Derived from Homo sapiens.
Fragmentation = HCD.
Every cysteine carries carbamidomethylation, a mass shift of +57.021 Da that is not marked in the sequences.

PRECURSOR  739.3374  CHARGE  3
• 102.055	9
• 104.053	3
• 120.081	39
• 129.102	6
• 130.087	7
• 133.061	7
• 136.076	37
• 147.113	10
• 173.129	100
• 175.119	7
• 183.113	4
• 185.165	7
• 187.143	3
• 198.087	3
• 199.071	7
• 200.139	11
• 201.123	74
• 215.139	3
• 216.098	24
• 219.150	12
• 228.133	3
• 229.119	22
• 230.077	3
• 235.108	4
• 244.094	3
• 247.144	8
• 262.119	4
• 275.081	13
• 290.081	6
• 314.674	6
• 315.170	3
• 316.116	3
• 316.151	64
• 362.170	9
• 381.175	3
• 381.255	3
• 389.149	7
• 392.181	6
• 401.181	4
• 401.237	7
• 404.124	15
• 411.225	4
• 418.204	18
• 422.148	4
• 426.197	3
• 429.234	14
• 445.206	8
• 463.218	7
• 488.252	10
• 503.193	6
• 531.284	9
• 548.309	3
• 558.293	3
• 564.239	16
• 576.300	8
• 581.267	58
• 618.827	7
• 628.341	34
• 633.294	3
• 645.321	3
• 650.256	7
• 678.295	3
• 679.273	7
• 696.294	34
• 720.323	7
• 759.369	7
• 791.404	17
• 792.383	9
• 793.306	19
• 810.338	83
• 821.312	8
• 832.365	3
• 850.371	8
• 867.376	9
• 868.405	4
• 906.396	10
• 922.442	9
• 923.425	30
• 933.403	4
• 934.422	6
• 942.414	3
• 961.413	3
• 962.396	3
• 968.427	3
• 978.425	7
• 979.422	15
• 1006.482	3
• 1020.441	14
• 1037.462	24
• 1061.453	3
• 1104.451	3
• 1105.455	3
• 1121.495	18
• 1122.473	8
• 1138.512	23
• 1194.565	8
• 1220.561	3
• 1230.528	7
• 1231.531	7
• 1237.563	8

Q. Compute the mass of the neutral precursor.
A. 2214.990 Da, where the mass equals 3 times (m/z − 1.00728).

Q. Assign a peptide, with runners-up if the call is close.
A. SLDLFNCEVTNLNDYREN
Estimated probability: 99%

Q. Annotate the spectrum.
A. imm(E) at 102.055 | imm(F) at 120.081 | y1 at 133.061 | imm(Y) at 136.076 | a2 at 173.129 | b2-H2O at 183.113 | int. TN-H2O at 198.087 | int. NL-CO at 200.139 | b2 at 201.123 | int. TN at 216.098 | int. NL at 228.133 | int. LD at 229.119 | int. ND at 230.077 | y2-H2O at 244.094 | int. FN at 262.119 | int. NC at 275.081 | int. CE at 290.081 | b3 at 316.151 | int. CEV at 389.149 | y3-NH3 at 401.181 | a4 at 401.237 | int. NCE at 404.124 | b4-H2O at 411.225 | y3 at 418.204 | int. FNC at 422.148 | b4 at 429.234 | int. NCEV at 503.193 | a5 at 548.309 | b5-H2O at 558.293 | y4-NH3 at 564.239 | b5 at 576.300 | y4 at 581.267 | y5-NH3 at 679.273 | y5 at 696.294 | y6-NH3 at 793.306 | y6 at 810.338 | b7-H2O at 832.365 | b7 at 850.371 | y7-NH3 at 906.396 | y7 at 923.425 | y15-NH3 2+ at 942.414 | b8-H2O at 961.413 | b8-NH3 at 962.396 | b8 at 979.422 | y8-NH3 at 1020.441 | y8 at 1037.462 | b9-NH3 at 1061.453 | y9-NH3 at 1121.495 | y9 at 1138.512 | y10-NH3 at 1220.561

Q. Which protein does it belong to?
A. Acidic leucine-rich nuclear phosphoprotein 32 family member A (ANP32A, P39687), residues 117 to 134.

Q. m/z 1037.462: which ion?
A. m/z 1037.462 is y8: the last 8 residues (NLNDYREN), charge 1+.

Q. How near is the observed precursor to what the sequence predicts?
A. The expected m/z is 739.3357, making the error +2.3 ppm.

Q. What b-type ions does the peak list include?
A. b2, b3, b4, b5, b7 and b8.